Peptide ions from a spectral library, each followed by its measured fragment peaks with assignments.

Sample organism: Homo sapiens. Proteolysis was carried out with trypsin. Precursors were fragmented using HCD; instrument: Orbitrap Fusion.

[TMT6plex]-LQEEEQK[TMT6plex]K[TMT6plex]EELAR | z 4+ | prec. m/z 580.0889
157.13 36
158.09 103 y1-NH3
158.13 55
159.13 52
173.15 44
175.12 503 y1
175.16 56
188.16 40
226.26 106
226.29 44
230.17 521 intact tag
315.26 77 a1
343.25 136 b1
359.24 123 y3
444.62 39 y7^3
471.31 132 b2
487.30 88 y8^3
488.29 121 y4
530.32 66 y9^3
551.34 36
573.33 72 y10^3
575.58 47 prec-H2O^4
575.83 154 prec-NH3^4
576.08 133 prec-NH3^4 13C
600.36 111 b3
610.69 62 b9^3
616.35 77 y11^3
644.38 74
653.03 36
653.36 97
653.70 269 b10^3
659.03 94 y12^3
659.37 136 y12^3 13C
682.40 65
691.40 133 b11^3
696.73 129
701.41 50 a4
705.75 54
707.41 45
714.73 134
715.07 196 b12^3
720.41 264
720.74 999
729.41 91 b4
830.45 44
836.97 40
858.44 82 b5
859.46 57
900.47 42
901.99 80
910.00 38
924.01 44 y11^2
958.03 39
958.53 65
966.02 48
966.53 76
979.54 54 y12-NH3^2
985.53 39
986.51 36 b6
988.04 83 y12^2
993.03 51
993.55 96
1001.05 101
1002.05 256
Match confidence: very high

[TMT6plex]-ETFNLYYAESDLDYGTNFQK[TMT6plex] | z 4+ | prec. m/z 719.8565
120.08 160 immonium F
136.08 999 immonium Y
173.09 24 internal AE-CO
175.12 36
201.09 59 internal AE
201.12 20
203.07 28 internal SD
207.11 44 internal YA-CO
226.27 83
230.17 103 intact tag
235.11 52 internal YA
251.10 28
251.15 20
288.20 40
299.14 33 internal YY-CO
314.10 20 internal ESD-H2O
327.13 22 internal YY
332.11 22 internal ESD
344.14 23 internal DLD
359.21 33 b1
361.19 20
364.15 22 internal YAE
376.28 213 y1
403.15 25 internal AESD
417.73 21
431.18 37 internal SDLD
460.26 67 b2
486.32 26 y2-H2O
487.31 56 y2-NH3
504.33 198 y2
557.79 45
566.21 19
607.33 97 b3
614.33 20
630.33 44
651.40 110 y3
678.36 26
693.37 53
701.37 148
748.42 20 y4-NH3
765.44 54 y4
806.45 120
807.47 20
814.45 120
833.45 21
834.26 19
834.46 354 b5
866.50 36 y5
905.50 30 y6-H2O
906.49 31 y6-NH3
917.47 30
923.52 95 y6
934.50 81
969.52 36 a6
977.52 86
997.52 150 b6
1047.58 99
1069.56 19 y7-NH3
1086.58 41 y7
1160.57 31 b7
1184.62 64
1201.59 29 y8
1202.62 22
1347.71 23
Match confidence: very high

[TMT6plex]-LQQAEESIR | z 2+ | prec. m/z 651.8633
120.08 55
136.07 99
156.11 51
158.09 127 y1-NH3
173.13 88
173.15 93
175.12 662 y1
175.15 63
183.11 41
186.15 61
188.16 81
199.07 52
226.26 231
226.29 101
229.16 66
230.17 999 intact tag
248.18 187
271.17 64 y2-NH3
288.20 91 y2
300.19 60
301.20 70
311.13 54
315.26 193 a1
343.25 197 b1
358.21 49
375.23 234 y3
376.27 88
471.31 134 b2
473.33 129
486.26 43 y4-H2O
504.27 180 y4
586.33 58
599.37 233 b3
600.36 75
642.86 53 prec-H2O^2
643.38 83
670.40 232 b4
671.39 57
704.35 92 y6
744.42 55
771.45 59 a5
772.43 50
782.41 49 b5-NH3
799.46 238 b5
800.45 65
832.40 92 y7
900.49 67 a6
928.48 234 b6
942.45 61 y8-H2O
960.48 202 y8
997.50 118 b7-H2O
1015.52 215 b7
1016.49 59
1073.55 132
1143.59 80
1144.59 329
1145.59 337
1147.60 436
1148.60 503
1251.86 50
Match confidence: very high

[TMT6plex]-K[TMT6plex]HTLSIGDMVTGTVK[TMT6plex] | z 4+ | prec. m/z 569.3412
120.08 90
136.08 44
156.08 26
158.09 18
159.08 38 internal TG
173.13 55 internal LS-CO
175.12 41
175.16 21
183.09 28
188.16 18
201.12 32 internal LS
213.09 22
226.27 107
230.17 275 intact tag
248.18 66
282.11 26
308.20 35 y4-H2O^2
315.26 42
325.15 20
342.56 26 b5^3
343.25 98
358.73 21 y5-H2O^2
375.27 35
376.21 24
376.27 450 y1
413.27 52 b3^2
437.60 45 b8^3
455.81 21
469.81 97 b4^2
475.34 147 y2
494.74 24
504.33 68 b5-H2O^2
513.33 144 b5^2
543.33 35
546.64 28
555.87 19
556.38 20
560.85 22
576.39 60 y3
587.36 80
598.38 59 b7^2
615.41 66 y4-H2O
616.40 19
633.41 129 y4
636.39 22
637.39 32
638.39 37
646.89 24 b8-H2O^2
647.37 21
655.39 108
655.89 999 b8^2
698.44 21
707.41 38
716.45 100 y5-H2O
717.44 26 y5-NH3
721.41 176 b9^2
734.46 114 y5
770.45 29
774.46 25
774.98 18
775.48 54
776.43 24
797.51 104
1153.65 41
Match confidence: very high